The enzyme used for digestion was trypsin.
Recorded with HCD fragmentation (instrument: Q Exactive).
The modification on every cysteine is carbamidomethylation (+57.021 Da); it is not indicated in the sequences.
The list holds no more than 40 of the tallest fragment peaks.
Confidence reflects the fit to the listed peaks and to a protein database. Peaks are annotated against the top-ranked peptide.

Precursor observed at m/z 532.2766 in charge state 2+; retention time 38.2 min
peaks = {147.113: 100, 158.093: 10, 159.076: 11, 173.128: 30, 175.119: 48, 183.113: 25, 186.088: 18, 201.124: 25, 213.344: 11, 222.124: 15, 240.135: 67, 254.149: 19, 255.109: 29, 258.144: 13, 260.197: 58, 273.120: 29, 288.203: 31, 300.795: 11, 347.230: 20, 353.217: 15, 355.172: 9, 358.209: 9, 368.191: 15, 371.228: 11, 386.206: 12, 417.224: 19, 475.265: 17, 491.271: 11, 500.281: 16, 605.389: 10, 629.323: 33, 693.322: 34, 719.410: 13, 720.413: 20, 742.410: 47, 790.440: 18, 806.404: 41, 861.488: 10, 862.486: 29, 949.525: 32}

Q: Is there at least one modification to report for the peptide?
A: Yes, modified as follows: oxidation on M5.

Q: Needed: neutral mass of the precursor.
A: 1062.539 Da, the result of (m/z minus 1.00728) times 2.

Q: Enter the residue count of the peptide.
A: The peptide is 8 residues long.

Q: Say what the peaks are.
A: y1-17 (158.093) | y1 (175.119) | b2-18 (240.135) | b2 (258.144) | y2 (288.203) | b3-18 (353.217) | b3 (371.228) | y4-64 (500.281) | y5-64 (629.323) | y5 (693.322) | y6-64 (742.410) | y6 (806.404)

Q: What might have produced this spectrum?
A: KELEM[+15.9949]EIR, very likely

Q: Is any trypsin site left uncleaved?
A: 1 missed: after K1.